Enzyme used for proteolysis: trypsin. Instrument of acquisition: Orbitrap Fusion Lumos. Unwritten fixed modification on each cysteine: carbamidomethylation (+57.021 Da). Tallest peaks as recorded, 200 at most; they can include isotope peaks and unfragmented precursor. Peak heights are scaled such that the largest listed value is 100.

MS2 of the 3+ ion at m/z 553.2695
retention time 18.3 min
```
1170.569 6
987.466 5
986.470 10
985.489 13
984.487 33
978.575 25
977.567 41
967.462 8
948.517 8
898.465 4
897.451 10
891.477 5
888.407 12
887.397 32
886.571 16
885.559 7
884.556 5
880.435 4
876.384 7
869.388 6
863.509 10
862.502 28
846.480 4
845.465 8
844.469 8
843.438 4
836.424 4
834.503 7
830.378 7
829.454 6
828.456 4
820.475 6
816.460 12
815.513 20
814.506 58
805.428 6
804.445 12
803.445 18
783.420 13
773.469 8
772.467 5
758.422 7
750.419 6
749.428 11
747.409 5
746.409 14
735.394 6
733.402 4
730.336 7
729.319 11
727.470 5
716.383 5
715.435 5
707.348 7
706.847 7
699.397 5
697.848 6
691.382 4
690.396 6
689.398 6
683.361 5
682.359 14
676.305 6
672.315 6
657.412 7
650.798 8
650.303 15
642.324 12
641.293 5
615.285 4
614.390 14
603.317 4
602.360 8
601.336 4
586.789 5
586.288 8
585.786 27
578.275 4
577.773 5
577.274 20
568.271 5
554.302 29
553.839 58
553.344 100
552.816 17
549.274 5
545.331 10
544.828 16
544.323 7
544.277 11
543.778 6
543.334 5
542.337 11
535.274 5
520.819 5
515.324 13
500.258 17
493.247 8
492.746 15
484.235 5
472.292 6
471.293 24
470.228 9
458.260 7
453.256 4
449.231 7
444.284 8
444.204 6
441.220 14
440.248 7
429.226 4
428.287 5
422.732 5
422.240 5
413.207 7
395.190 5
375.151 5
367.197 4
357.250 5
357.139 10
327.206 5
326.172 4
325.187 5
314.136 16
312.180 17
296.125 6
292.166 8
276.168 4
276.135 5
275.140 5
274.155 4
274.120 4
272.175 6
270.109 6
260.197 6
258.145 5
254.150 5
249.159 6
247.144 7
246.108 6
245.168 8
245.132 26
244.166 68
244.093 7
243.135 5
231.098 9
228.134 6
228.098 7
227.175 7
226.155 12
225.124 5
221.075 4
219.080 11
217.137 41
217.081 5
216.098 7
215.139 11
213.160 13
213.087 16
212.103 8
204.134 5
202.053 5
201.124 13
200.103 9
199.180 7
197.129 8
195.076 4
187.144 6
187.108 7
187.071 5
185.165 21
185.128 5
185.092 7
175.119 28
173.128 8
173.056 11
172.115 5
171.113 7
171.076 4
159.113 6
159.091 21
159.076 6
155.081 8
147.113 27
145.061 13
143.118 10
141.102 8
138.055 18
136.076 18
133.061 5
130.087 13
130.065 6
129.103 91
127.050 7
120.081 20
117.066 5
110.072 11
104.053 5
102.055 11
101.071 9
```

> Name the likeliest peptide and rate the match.
- SGTELWSNTQLEHR (prob. 0.99)

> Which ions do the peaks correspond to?
175.119 → y1+
312.180 → y2+
441.220 → y3+
682.359 → y5+
783.420 → y6+
897.451 → y7+
449.231 → y7++
984.487 → y8+
492.746 → y8++
1170.569 → y9+
585.786 → y9++
642.324 → y10++
706.847 → y11++
145.061 → b2+
246.108 → b3+
375.151 → b4+
880.435 → y7-NH3+
967.462 → y8-NH3+
484.235 → y8-NH3++
577.274 → y9-NH3++
697.848 → y11-H2O++
127.050 → b2-H2O+
228.098 → b3-H2O+
357.139 → b4-H2O+
470.228 → b5-H2O+
117.066 → a2+
101.071 → immonium Q
102.055 → immonium E
110.072 → immonium H
159.091 → immonium W
493.247 → y8++ isotope
577.773 → y9-NH3++ isotope
578.275 → y9-NH3++ 2nd isotope
586.288 → y9++ isotope
586.789 → y9++ 2nd isotope
683.361 → y5+ isotope
707.348 → y11++ isotope
985.489 → y8+ isotope
Likely interfering peptide: MLLPDTVGTGGDSHTR, charge 3, m/z 552.94; its peaks: b2+ 245.132, y2+ 276.168, y4+ 500.258, y5+ 615.285, y8+ 830.378, y9+ 887.397, y10+ 986.470